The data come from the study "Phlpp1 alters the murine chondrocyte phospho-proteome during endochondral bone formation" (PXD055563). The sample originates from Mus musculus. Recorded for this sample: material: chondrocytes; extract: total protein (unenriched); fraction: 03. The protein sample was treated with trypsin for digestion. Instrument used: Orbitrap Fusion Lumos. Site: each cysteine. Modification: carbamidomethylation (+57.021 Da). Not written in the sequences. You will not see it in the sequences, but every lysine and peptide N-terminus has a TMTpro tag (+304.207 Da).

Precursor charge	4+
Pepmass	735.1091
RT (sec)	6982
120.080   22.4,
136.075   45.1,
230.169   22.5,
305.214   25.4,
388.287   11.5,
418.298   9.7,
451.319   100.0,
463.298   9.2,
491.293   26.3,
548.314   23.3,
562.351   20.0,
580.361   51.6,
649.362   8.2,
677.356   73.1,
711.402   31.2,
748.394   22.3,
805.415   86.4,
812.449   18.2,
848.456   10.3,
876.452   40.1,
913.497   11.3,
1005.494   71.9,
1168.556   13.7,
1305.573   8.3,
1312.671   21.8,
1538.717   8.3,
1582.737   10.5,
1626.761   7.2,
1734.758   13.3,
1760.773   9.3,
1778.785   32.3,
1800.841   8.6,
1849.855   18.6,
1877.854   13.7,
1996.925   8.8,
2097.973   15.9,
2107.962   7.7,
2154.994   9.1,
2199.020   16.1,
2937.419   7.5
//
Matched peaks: [(451.319, "y1 +K"), (580.361, "y2 +E"), (711.402, "y3 +M"), (812.449, "y4 +T"), (913.497, "y5 +T"), (491.293, "b1 +W"), (548.314, "b2 +G"), (677.356, "b3 +E"), (748.394, "b4 +A"), (805.415, "b5 +G"), (876.452, "b6 +A"), (1005.494, "b7 +E"), (1168.556, "b8 +Y"), (1778.785, "b14"), (1877.854, "b15 +V"), (562.351, "y2-18"), (1760.773, "b14-18"), (2107.962, "b17-18"), (463.298, "a1"), (649.362, "a3"), (848.456, "a6"), (1849.855, "a15"), (2937.419, "p"), (120.080, "imm F"), (136.075, "imm Y"), (305.214, "tag ion")]
Suggested sequence: WGEAGAEYVVESTGVFTTMEK and a calcium ion in place of two protons (+37.947 Da), position not fixed by the fragments
How sure: 90%